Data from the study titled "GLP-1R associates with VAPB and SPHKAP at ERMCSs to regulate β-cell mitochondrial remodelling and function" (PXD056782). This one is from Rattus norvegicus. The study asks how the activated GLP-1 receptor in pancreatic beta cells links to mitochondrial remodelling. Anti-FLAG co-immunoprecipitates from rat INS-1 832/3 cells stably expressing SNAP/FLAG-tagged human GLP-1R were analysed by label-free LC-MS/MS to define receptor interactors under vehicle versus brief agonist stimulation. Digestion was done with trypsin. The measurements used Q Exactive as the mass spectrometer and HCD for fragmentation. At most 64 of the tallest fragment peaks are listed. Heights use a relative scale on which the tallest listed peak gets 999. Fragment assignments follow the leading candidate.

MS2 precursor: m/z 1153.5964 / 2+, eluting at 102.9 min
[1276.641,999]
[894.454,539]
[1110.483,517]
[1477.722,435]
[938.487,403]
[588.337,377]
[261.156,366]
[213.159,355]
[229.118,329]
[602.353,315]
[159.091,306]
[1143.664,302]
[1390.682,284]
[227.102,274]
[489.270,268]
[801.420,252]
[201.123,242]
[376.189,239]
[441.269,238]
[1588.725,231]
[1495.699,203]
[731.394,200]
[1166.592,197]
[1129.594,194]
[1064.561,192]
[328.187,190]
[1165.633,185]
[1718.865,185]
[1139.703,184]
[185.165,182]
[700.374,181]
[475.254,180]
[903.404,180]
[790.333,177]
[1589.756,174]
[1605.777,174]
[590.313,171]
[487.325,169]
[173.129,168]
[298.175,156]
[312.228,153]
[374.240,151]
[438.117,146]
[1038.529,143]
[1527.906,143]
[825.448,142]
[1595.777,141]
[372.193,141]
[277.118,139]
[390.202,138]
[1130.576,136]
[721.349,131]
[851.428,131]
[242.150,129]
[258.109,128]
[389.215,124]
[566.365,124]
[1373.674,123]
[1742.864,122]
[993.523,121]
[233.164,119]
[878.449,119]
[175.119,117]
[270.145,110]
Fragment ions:
- y2, 261.156
- y3, 374.240
- y4, 487.325
- y5, 602.353
- y6, 731.394
- y7, 894.454
- y8, 993.523
- y9, 1064.561
- y11, 1276.641
- y12, 1390.682
- y13, 1477.722
- y14, 1605.777
- y15, 1718.865
- b2, 213.159
- b3, 312.228
- b4, 441.269
- b5, 588.337
- y12-NH3, 1373.674
- y15-NH3++, 851.428
- y18-H2O++, 1038.529
- a2, 185.165
- int(VE-CO), 201.123
- int(VE), 229.118
- int(LQ), 242.150
- int(EF), 277.118
- int(VVE), 328.187
- int(EFL-H2O), 372.193
- int(VEF), 376.189
- int(FLQ), 389.215
- int(EFL), 390.202
- int(VVEF), 475.254
- int(VEFL), 489.270
Ranking: {"IVVEFLQSNPDAVYEDLINK": "firm"}
PTMs: none
Intensity explained: 56%
Species: Rattus norvegicus